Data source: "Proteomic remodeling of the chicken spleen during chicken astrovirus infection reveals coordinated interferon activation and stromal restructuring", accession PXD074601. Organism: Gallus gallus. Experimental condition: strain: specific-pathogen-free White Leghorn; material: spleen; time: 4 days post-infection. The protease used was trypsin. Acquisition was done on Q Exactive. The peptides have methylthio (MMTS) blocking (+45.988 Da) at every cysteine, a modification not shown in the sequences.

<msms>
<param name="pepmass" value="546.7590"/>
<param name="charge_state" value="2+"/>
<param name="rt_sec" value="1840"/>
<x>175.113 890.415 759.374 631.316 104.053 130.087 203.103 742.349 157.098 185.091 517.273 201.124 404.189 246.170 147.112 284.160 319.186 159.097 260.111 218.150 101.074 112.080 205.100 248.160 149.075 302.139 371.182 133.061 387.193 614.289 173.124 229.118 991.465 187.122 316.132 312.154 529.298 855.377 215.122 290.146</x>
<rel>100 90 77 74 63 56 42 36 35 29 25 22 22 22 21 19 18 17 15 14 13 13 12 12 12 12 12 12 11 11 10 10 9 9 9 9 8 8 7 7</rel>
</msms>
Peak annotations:
- 290.15: y2 +DR
- 404.19: y3 +N
- 517.27: y4 +L
- 631.32: y5 +N
- 759.37: y6 +Q
- 890.42: y7 +M
- 991.47: y8 +T
- 203.10: b2 +TT
- 614.29: y5-NH3
- 742.35: y6-NH3
- 371.18: y6-H2O++
- 185.09: b2-H2O
- 316.13: b3-H2O
- 104.05: imm M
Proposed peptide: TTMQNLNDR
Confidence: secure
Formula: C42H73N15O17S
Calculated monoisotopic mass: 1091.5030 Da
Mass error: +0.4 ppm
Explained intensity: 50%
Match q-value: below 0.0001
Neutral mass: 1091.503 Da
Residues the ladder does not order: D8-R9